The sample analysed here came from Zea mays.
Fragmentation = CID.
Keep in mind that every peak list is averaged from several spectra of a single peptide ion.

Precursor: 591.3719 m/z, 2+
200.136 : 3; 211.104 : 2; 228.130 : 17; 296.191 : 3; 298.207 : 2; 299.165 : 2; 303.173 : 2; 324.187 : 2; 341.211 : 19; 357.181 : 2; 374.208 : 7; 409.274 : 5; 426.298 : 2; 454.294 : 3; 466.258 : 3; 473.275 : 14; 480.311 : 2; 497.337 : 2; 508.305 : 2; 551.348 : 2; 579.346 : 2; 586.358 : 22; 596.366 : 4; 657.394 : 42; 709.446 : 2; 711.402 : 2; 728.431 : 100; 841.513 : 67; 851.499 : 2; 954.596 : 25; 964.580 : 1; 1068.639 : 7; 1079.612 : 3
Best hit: INIIAALVAAGR - 0.99
Mods: none; Formula: C53H96N16O14; Stretches of unproven order: A10-R12
Peaks accounted for:
a2	200.136
b2-NH3	211.104
b2	228.130
internal IIA	298.207
internal VAAG	299.165
y3	303.173
b3-NH3	324.187
b3	341.211
y4-NH3	357.181
y4	374.208
a4	426.298
b4	454.294
y5	473.275
b5-NH3	508.305
b6-NH3	579.346
y6	586.358
b6	596.366
y7	657.394
b7	709.446
y8-NH3	711.402
y8	728.431
y9	841.513
y10	954.596
y11	1068.639